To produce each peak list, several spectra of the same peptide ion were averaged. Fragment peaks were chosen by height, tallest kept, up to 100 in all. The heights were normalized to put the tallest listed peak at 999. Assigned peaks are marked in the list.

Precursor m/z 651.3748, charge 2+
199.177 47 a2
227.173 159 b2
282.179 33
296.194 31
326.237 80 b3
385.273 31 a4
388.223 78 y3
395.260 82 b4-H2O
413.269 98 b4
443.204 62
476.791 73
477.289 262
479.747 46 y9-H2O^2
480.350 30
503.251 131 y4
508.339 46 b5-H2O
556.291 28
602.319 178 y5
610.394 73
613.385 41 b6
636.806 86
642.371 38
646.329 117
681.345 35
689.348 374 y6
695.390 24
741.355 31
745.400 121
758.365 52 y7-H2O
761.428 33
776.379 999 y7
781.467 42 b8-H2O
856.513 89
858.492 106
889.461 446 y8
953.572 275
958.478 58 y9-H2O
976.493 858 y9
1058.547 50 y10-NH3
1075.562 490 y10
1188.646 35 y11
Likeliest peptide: LLVSLSSVDVNR
P(correct): 99%
Modifications: none; Calculated monoisotopic mass: 1300.7351 Da; Bond coverage: 9 of 11; Order not shown by the fragments: V10-R12

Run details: The sample was prepared from Zea mays. Acquired with CID fragmentation.